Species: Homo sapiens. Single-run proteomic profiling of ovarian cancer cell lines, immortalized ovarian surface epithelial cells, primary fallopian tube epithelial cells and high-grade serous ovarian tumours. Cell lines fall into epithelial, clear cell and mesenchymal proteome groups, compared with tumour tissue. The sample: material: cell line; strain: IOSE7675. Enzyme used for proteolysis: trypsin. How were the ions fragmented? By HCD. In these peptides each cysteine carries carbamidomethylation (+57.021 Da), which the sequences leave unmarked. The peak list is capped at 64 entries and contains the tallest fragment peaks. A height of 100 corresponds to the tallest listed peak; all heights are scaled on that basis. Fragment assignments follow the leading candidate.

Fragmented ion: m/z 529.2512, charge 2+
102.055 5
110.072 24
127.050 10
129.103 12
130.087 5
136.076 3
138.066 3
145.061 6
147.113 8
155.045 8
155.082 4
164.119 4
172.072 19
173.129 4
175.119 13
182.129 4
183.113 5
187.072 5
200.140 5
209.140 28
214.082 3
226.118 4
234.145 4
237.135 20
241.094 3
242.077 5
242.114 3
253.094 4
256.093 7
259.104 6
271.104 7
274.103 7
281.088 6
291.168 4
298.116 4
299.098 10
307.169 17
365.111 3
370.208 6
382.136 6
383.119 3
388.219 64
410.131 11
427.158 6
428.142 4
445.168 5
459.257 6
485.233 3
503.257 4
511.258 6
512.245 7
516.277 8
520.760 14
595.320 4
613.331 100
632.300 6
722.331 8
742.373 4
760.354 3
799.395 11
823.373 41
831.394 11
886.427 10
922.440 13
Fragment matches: [(102.055, "imm. E"), (127.050, "internal SG-H2O"), (129.103, "y1-H2O+"), (130.087, "y1-NH3+"), (145.061, "internal SG"), (147.113, "y1+"), (155.045, "b2-NH3+"), (155.082, "internal PG"), (172.072, "b2+"), (187.072, "internal GE"), (226.118, "internal PGA"), (234.145, "y2+"), (241.094, "b3-H2O+"), (242.077, "b3-NH3+"), (242.114, "internal PGS"), (256.093, "internal SGE-H2O"), (259.104, "b3+"), (274.103, "internal SGE"), (291.168, "y3+"), (298.116, "b4-H2O+"), (299.098, "b4-NH3+"), (307.169, "y7++"), (370.208, "y4-H2O+"), (388.219, "y4+"), (427.158, "b5-H2O+"), (428.142, "b5-NH3+"), (445.168, "b5+"), (459.257, "y5+"), (516.277, "y6+"), (595.320, "y7-H2O+"), (613.331, "y7+"), (742.373, "y8+"), (799.395, "y9+"), (886.427, "y10+")]
Call: GNSGEPGAPGSK (confident, 99%)
Mods: none
Theoretical neutral mass: 1056.4836 Da
Error: +4.0 ppm
Intensity explained: 58%
Cleavages seen: 10 of 11
Taxon: Homo sapiens
Residues whose order the peaks leave open: G1-N2